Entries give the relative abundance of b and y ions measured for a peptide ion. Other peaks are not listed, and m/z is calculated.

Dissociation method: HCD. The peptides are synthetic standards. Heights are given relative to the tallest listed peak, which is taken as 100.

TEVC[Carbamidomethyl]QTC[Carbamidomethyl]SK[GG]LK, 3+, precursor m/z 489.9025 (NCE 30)
147.1128 | 25 "y1"
231.0975 | 100 "b2"
260.1969 | 21 "y2"
330.1660 | 22 "b3"
375.2024 | 8 "y5 2+"
425.7262 | 5 "y6 2+"
489.7555 | 8 "y7 2+"
490.1966 | 19 "b4"
502.3347 | 24 "y3"
569.7708 | 31 "y8 2+"
589.3668 | 89 "y4"
618.2552 | 9 "b5"
619.3050 | 14 "y9 2+"
719.3029 | 8 "b6"
749.3975 | 79 "y5"
850.4451 | 52 "y6"
978.5037 | 25 "y7"
1138.5343 | 4 "y8"

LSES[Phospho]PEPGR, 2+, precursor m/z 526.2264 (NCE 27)
175.1190 | 17 "y1"
201.1234 | 43 "b2"
232.1404 | 4 "y2"
278.1479 | 4 "y5 2+"
329.1932 | 66 "y3"
426.1684 | 32 "y7 2+"
458.2358 | 10 "y4"
469.6844 | 40 "y8 2+"
497.1643 | 5 "b4"
555.2885 | 100 "y5"
722.2869 | 32 "y6"
851.3295 | 22 "y7"
938.3615 | 44 "y8"

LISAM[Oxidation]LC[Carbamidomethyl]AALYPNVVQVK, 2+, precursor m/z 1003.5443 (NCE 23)
374.2398 | 9 "y3"
473.3082 | 9 "y4"
532.2800 | 9 "b5"
645.3640 | 9 "b6"
783.4723 | 100 "y7"
876.4318 | 9 "b8"
946.5356 | 64 "y8"
1059.6198 | 27 "y9"
1060.5530 | 36 "b10"
1130.6569 | 27 "y10"
1201.6940 | 18 "y11"
1223.6163 | 27 "b11"
1361.7246 | 18 "y12"

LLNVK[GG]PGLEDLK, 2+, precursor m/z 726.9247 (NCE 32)
147.1128 | 5 "y1"
227.1754 | 13 "b2"
260.1969 | 8 "y2"
341.2183 | 23 "b3"
375.2238 | 4 "y3"
440.2867 | 5 "b4"
504.2664 | 4 "y4"
507.2849 | 5 "y8 2+"
556.8192 | 3 "y9 2+"
597.3299 | 3 "b10 2+"
613.8406 | 2 "y10 2+"
617.3505 | 1 "y5"
670.3826 | 2 "y11 2+"
674.3719 | 6 "y6"
682.4246 | 6 "b5"
771.4247 | 100 "y7"
1013.5626 | 24 "y8"
1112.6310 | 7 "y9"
1226.6740 | 10 "y10"

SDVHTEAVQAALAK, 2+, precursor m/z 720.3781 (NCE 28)
147.1128 | 24 "y1"
218.1499 | 37 "y2"
331.2340 | 11 "y3"
402.2711 | 7 "y4"
439.1936 | 49 "b4"
473.3082 | 11 "y5"
484.2276 | 8 "b9 2+"
519.7462 | 42 "b10 2+"
540.2413 | 12 "b5"
555.2647 | 30 "b11 2+"
569.8144 | 89 "y11 2+"
619.3486 | 76 "y12 2+"
700.4352 | 12 "y7"
740.3210 | 21 "b7"
771.4723 | 23 "y8"
839.3893 | 13 "b8"
900.5149 | 48 "y9"
967.4479 | 11 "b9"
1001.5626 | 100 "y10"
1038.4851 | 8 "b10"
1109.5222 | 32 "b11"
1138.6215 | 7 "y11"

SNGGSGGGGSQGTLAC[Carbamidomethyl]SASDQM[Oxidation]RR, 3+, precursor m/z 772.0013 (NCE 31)
175.1190 | 10 "y1"
202.0822 | 38 "b2"
259.1037 | 17 "b3"
303.6606 | 13 "y4 2+"
316.1252 | 10 "b4"
599.2586 | 16 "y10 2+"
606.3140 | 15 "y4"
655.8006 | 10 "y11 2+"
706.3245 | 13 "y12 2+"
734.8352 | 45 "y13 2+"
798.8645 | 21 "y14 2+"
842.3805 | 21 "y15 2+"
870.8912 | 32 "y16 2+"
899.4020 | 51 "y17 2+"
927.9127 | 72 "y18 2+"
956.4234 | 100 "y19 2+"
999.9395 | 32 "y20 2+"
1028.4502 | 32 "y21 2+"
1056.9609 | 40 "y22 2+"

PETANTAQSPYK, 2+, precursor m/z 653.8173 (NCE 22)
147.1128 | 7 "y1"
227.1026 | 76 "b2"
328.1503 | 28 "b3"
399.1874 | 21 "b4"
407.2289 | 23 "y3"
494.2609 | 34 "y4"
513.2303 | 13 "b5"
540.7697 | 6 "y10 2+"
605.2910 | 7 "y11 2+"
614.2780 | 9 "b6"
622.3195 | 18 "y5"
685.3151 | 7 "b7"
693.3566 | 35 "y6"
794.4043 | 26 "y7"
813.3737 | 14 "b8"
900.4058 | 13 "b9"
908.4472 | 44 "y8"
979.4843 | 25 "y9"
1080.5320 | 100 "y10"
1160.5219 | 3 "b11"
1209.5746 | 12 "y11"

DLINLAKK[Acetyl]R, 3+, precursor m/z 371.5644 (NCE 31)
175.1190 | 15 "y1"
229.1183 | 10 "b2"
237.1634 | 6 "y3 2+"
272.6819 | 12 "y4 2+"
329.2239 | 23 "y5 2+"
345.2245 | 19 "y2"
386.2454 | 53 "y6 2+"
442.7874 | 36 "y7 2+"
473.3195 | 39 "y3"
544.3566 | 100 "y4"
657.4406 | 52 "y5"
771.4835 | 37 "y6"

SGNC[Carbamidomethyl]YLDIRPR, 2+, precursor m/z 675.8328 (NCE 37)
145.0608 | 13 "b2"
175.1190 | 40 "y1"
259.1037 | 33 "b3"
272.1717 | 62 "y2"
328.6956 | 6 "y5 2+"
419.1343 | 29 "b4"
428.2728 | 7 "y3"
466.7693 | 8 "y7 2+"
541.3569 | 100 "y4"
546.7845 | 14 "y8 2+"
582.1977 | 4 "b5"
603.8060 | 7 "y9 2+"
632.3168 | 6 "y10 2+"
656.3839 | 20 "y5"
695.2817 | 4 "b6"
769.4679 | 18 "y6"
810.3087 | 7 "b7"
932.5312 | 9 "y7"
1079.4939 | 8 "b9"
1092.5619 | 8 "y8"

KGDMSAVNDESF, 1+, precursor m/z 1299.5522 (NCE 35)
166.0863 | 2 "y1"
186.1237 | 2 "b2"
253.1183 | 3 "y2"
301.1506 | 24 "b3"
382.1609 | 1 "y3"
432.1911 | 21 "b4"
519.2231 | 24 "b5"
590.2603 | 66 "b6"
611.2308 | 4 "y5"
689.3287 | 100 "b7"
710.2991 | 4 "y6"
781.3363 | 2 "y7"
803.3716 | 26 "b8"
868.3683 | 1 "y8"
918.3986 | 52 "b9"
999.4088 | 2 "y9"
1047.4412 | 19 "b10"
1134.4731 | 12 "b11"
1171.4572 | 1 "y11"

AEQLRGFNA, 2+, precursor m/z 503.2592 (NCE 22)
201.0870 | 70 "b2"
204.0979 | 40 "y2"
329.1456 | 26 "b3"
351.1663 | 3 "y3"
401.7140 | 9 "b7 2+"
403.2194 | 41 "y7 2+"
408.1878 | 8 "y4"
442.2296 | 8 "b4"
458.7354 | 70 "b8 2+"
467.7407 | 13 "y8 2+"
564.2889 | 25 "y5"
598.3307 | 25 "b5"
655.3522 | 5 "b6"
677.3729 | 42 "y6"
802.4206 | 76 "b7"
805.4315 | 100 "y7"
916.4636 | 10 "b8"
934.4741 | 2 "y8"

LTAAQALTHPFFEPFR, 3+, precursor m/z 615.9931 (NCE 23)
215.1390 | 25 "b2"
286.1761 | 2 "b3"
357.2133 | 5 "b4"
419.2401 | 2 "y3"
470.2398 | 5 "y7 2+"
485.2718 | 2 "b5"
538.7692 | 3 "y8 2+"
556.3090 | 2 "b6"
589.2931 | 5 "y9 2+"
645.8351 | 8 "y10 2+"
681.3537 | 21 "y11 2+"
695.3511 | 1 "y5"
745.3830 | 24 "y12 2+"
780.9016 | 29 "y13 2+"
816.4201 | 100 "y14 2+"
866.9439 | 26 "y15 2+"
939.4723 | 6 "y7"
1076.5312 | 1 "y8"

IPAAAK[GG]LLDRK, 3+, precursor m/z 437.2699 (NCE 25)
147.1128 | 2 "y1"
211.1441 | 2 "b2"
303.2139 | 6 "y2"
418.2408 | 12 "y3"
479.2956 | 2 "y7 2+"
514.8142 | 10 "y8 2+"
531.3250 | 5 "y4"
550.3328 | 33 "y9 2+"
598.8591 | 100 "y10 2+"
644.4090 | 2 "y5"